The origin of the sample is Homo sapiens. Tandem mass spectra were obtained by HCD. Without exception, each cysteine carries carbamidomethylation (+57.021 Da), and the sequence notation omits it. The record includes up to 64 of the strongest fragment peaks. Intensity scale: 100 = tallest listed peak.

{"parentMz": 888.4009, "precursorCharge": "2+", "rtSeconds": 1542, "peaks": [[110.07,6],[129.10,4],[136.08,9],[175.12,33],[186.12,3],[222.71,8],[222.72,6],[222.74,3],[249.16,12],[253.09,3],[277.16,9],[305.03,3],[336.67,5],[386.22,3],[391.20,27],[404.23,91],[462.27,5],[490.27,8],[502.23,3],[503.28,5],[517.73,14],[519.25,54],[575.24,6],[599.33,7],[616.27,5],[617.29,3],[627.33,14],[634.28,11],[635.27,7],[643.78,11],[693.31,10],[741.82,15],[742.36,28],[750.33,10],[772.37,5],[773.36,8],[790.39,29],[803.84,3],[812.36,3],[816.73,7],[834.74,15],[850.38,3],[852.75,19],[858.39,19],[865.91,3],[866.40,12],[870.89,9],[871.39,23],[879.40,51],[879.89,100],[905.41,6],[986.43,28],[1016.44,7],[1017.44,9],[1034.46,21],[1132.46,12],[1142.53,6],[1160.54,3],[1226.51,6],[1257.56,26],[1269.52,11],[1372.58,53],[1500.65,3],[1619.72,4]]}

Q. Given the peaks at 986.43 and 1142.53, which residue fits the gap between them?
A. Subtraction gives 156.10, which matches the residue mass of arginine (R) (156.10).

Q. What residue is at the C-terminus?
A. Arginine [R].

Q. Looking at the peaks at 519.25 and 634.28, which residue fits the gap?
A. The spacing of 115.03 matches aspartate (D), whose residue mass is 115.03.

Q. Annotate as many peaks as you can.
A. y1 175.12; y3 404.23; y4 519.25; y5 634.28; y6 790.39; y7 905.41; y8 1034.46; y8^2 517.73; y9^2 575.24; y10^2 643.78; y11^2 693.31; y12^2 750.33; b2 277.16; b3 391.20; b4 490.27; b5 627.33; b6 742.36; b8 986.43; b9 1142.53; b10 1257.56; b11 1372.58; b12 1500.65; y3-18 386.22; y4-17 502.23; y5-18 616.27; y6-18 772.37; y6-17 773.36; y8-18 1016.44; y8-17 1017.44; y9-17 1132.46; y10-17 1269.52; y10-17^2 635.27; b12-18^2 741.82; a2 249.16; a4 462.27; a5 599.33; precursor-18^2 879.40; precursor-17^2 879.89; HD internal 253.09; H immonium 110.07; Y immonium 136.08

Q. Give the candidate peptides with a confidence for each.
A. YLNVHDEDRDDQTR (99%)